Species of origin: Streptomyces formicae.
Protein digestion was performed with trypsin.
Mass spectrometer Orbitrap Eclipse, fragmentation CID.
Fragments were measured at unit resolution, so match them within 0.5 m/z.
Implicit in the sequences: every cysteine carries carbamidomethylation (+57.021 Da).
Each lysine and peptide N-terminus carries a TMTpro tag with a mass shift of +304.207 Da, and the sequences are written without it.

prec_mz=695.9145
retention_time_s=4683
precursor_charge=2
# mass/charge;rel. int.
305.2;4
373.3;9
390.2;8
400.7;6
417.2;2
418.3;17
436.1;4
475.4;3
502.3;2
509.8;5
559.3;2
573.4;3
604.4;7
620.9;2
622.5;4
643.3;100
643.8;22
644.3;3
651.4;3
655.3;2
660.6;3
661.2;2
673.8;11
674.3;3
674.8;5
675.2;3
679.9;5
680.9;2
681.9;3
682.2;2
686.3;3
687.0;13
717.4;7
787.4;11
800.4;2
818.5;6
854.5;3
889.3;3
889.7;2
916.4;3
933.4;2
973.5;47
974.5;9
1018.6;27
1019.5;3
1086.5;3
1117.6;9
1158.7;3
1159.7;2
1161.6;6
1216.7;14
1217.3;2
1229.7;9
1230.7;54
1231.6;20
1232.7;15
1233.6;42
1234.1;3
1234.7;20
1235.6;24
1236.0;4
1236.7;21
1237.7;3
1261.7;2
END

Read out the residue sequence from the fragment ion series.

The neutral mass of the precursor (m/z 695.9145, 2+) is 1389.814 Da.

y ions in order from the C-terminus, measured from water plus a proton (19.018):
y? 373.3: +354.3 = residues left unassigned
y? 502.3: +129.0 = E
y? 573.4: +71.1 = A
y? 674.3: +100.9 = T
y? 787.4: +113.1 = L/I
y? 916.4: +129.0 = E
y? 973.5: +57.1 = G
Delta (MH+ - last y): 417.3 = L/I with the terminal +304.21

b ladder, read from the N-terminal end, beginning with a proton (1.007):
b1 418.3: +417.3 = L/I with the terminal +304.21
b2 475.4: +57.1 = G
b3 604.4: +129.0 = E
b4 717.4: +113.0 = L/I
b5 818.5: +101.1 = T
b7 1018.6: +200.1 = possibly A + E, or L/I + S, or T + V
b8 1117.6: +99.0 = V
b9 1216.7: +99.1 = V
Beyond the last b ion, up to the whole peptide (MH+, less water): 156.1 = R

The assignment is IGELTAEVVR, and calculation gives its mass as 1389.815 Da. The mass differences alone cannot distinguish L from I.

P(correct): 0.99
What each peak is: 373.3 = y3 | 390.2 = a1 | 418.3 = b1 | 475.4 = b2 | 502.3 = y4 | 573.4 = y5 | 604.4 = b3 | 674.3 = y6 | 687.0 = prec-H2O++ | 717.4 = b4 | 787.4 = y7 | 818.5 = b5 | 916.4 = y8 | 973.5 = y9 | 974.5 = y9 isotope | 1018.6 = b7 | 1019.5 = b7 isotope | 1117.6 = b8 | 1216.7 = b9